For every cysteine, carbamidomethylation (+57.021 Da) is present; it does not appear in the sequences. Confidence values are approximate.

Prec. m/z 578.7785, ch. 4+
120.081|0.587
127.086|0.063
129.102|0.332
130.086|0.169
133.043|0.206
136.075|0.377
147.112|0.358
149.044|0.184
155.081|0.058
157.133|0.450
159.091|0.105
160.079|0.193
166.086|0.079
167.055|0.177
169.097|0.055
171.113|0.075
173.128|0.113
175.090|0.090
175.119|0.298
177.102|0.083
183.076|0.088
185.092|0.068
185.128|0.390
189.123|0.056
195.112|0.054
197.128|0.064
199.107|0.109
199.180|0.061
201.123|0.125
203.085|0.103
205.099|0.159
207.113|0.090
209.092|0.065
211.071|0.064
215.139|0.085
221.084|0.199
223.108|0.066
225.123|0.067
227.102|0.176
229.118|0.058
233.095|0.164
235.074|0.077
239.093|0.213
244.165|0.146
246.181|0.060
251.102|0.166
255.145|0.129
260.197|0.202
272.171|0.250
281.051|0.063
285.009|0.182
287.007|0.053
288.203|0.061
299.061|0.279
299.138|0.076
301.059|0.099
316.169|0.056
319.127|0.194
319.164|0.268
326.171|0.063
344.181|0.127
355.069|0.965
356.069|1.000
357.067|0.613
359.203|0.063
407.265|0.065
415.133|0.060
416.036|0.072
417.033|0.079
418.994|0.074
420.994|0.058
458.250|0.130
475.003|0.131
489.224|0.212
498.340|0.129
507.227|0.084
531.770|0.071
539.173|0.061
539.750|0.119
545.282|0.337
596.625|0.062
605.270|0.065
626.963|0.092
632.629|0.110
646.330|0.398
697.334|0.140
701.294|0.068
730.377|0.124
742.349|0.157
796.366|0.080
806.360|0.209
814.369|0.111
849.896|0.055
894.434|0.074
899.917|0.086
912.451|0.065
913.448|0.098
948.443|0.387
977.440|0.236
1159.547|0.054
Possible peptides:
  LAMTPTERPHGSDICTSWPR (confidence 99%)
Intensity explained: 23% | Protein match: Serine/threonine-protein kinase Nek9 (NEK9, Q8TD19) | Residues: 682-701 | Organism: Homo sapiens | Measured neutral mass: 2311.085 Da | Residues the ladder does not order: L1-A2, T6-D13
Assignments:
a(2)	157.13
y(5)	646.33
b(2)	185.13
y(16)++	948.44
y(4)	545.28
y(1)	175.12
y(2)	272.17
y(6)	806.36
imm C(cam)	133.04
b(13)++	697.33
y(3)	458.25
y(2)-NH3	255.15
y(16)+++	632.63
imm W	159.09
y(15)++	899.92
b(3)	316.17

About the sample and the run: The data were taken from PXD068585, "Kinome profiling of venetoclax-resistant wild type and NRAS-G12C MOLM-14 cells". The biological material was derived from Homo sapiens. Experimental condition: strain: MOLM-14; material: cells; genotype: NRAS G12C; extract: multiplexed kinase inhibitor bead enrichment. Proteins were proteolysed with trypsin. Instrument: Q Exactive HF (fragmentation by HCD).